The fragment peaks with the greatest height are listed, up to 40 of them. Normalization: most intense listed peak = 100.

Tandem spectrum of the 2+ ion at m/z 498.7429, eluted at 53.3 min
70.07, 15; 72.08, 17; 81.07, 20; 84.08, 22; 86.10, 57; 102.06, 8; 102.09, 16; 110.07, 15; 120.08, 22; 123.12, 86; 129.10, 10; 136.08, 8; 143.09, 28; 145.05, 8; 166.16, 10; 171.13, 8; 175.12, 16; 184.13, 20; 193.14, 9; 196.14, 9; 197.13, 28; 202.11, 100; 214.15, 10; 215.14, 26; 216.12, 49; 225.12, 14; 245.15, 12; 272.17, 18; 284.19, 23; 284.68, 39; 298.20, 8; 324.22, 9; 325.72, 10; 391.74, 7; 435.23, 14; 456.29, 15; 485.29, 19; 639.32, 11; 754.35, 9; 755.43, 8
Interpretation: ELDGFYPR (confidence 0.99)
Modified residues: none; Chemical formula: C46H65N11O14; Monoisotopic mass: 995.4712 Da; Precursor mass error: +0.0 ppm; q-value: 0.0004; Protein match: NAD(P)-binding domain-containing protein (Esi_0087_0047, D7G863); Protein's organism: Ectocarpus siliculosus; Neutral mass: 995.471 Da
Interpreted peaks:
y1+ 175.12
y2+ 272.17
y3+ 435.23
y5+ 639.32
y6+ 754.35
b2-H2O+ 225.12
a1+ 102.06
a2+ 215.14
imm. P 70.07
imm. L/I 86.10
imm. F 120.08
imm. Y 136.08

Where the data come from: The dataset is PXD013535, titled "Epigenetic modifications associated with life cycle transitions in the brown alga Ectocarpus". The sample derives from Ectocarpus siliculosus. Conditions of this sample: strain: Ec32; material: histones from isolated nuclei; extract: acid-extracted histones, SDS-PAGE gel band, protease digest. Cleavage enzyme: trypsin. The mass spectrometer used was Q Exactive HF-X, with HCD as the fragmentation method.